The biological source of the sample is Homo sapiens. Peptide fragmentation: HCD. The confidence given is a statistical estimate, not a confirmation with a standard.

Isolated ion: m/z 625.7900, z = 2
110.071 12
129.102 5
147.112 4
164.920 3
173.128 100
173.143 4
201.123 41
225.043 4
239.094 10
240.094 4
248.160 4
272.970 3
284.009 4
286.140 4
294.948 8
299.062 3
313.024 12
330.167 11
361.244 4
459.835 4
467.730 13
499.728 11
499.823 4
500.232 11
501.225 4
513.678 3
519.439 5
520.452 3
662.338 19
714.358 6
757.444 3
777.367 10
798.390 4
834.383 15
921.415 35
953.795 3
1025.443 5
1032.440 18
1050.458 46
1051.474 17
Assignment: TVESGN(deam)GEDLTK
Chance of being right: 0.99
Elemental formula: C50H83N13O24
Theoretical neutral mass: 1249.5674 Da
Error: -1.6 ppm
Matched intensity: 65%
Bond coverage: 8 of 11
Source protein: Lariat debranching enzyme (DBR1, Q9UK59)
Position in protein: 496-507
Interpreted peaks:
| m/z | ion |
|---|---|
| 129.102 | y(1)-H2O+ |
| 147.112 | y(1)+ |
| 173.128 | a(2)+ |
| 201.123 | b(2)+ |
| 248.160 | y(2)+ |
| 330.167 | b(3)+ |
| 361.244 | y(3)+ |
| 662.338 | y(6)+ |
| 777.367 | y(7)+ |
| 834.383 | y(8)+ |
| 921.415 | y(9)+ |
| 1032.440 | y(10)-H2O+ |
| 1050.458 | y(10)+ |